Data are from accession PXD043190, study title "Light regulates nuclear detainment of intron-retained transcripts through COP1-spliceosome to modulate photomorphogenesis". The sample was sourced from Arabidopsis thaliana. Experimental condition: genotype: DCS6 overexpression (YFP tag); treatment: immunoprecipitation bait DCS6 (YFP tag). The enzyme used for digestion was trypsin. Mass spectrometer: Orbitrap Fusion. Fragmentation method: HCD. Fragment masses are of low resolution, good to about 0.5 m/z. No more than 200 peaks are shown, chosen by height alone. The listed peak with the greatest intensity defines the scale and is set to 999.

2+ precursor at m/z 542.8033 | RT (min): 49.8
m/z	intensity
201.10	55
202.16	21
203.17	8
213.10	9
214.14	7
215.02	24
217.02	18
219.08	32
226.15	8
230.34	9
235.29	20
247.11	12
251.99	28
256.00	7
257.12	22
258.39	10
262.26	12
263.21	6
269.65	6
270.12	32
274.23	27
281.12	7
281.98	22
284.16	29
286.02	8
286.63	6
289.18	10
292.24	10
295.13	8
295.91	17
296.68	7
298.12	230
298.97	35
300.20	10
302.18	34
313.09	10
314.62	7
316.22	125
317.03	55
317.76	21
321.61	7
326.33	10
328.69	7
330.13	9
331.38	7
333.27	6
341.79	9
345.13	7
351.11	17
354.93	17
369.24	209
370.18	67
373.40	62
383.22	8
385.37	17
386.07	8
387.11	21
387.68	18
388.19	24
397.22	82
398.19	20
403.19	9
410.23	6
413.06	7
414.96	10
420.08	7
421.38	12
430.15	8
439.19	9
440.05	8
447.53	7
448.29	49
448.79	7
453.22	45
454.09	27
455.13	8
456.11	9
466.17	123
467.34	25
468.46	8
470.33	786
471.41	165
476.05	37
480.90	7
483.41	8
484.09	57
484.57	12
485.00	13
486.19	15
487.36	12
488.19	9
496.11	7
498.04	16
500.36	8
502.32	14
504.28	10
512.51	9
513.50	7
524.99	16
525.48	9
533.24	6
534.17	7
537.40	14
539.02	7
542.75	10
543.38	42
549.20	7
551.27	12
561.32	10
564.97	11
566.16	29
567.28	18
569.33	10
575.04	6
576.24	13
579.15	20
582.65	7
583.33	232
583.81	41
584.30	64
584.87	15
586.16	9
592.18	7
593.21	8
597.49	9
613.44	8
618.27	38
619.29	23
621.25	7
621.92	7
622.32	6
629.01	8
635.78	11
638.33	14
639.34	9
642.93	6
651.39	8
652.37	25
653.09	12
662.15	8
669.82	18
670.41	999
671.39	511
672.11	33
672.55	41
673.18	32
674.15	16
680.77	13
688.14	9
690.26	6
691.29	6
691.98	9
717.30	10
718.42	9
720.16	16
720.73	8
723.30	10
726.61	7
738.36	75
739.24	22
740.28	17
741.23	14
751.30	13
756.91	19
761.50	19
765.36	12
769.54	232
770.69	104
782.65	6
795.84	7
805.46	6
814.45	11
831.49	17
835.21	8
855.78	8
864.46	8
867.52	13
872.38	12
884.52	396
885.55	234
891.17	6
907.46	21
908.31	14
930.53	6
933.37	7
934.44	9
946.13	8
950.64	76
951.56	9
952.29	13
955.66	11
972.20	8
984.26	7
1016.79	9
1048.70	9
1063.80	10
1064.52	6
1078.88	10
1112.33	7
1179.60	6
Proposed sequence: EADVSLPVVR (0.99)
Modifications: none
Elemental formula: C47H81N13O16
Precursor error: -0.3 ppm
Backbone bonds with an ion: 7 of 9
Interpreted peaks:
mz,ion
201.10,b2
257.12,y2-NH3
274.23,y2
298.12,b3-H2O
316.22,b3
373.40,y3
387.11,a4
397.22,b4-H2O
398.19,b4-H2O isotope
453.22,y4-NH3
470.33,y4
471.41,y4 isotope
583.33,y5
652.37,y6-H2O
670.41,y6
671.39,y6 isotope
769.54,y7
770.69,y7 isotope
884.52,y8
885.55,y8 isotope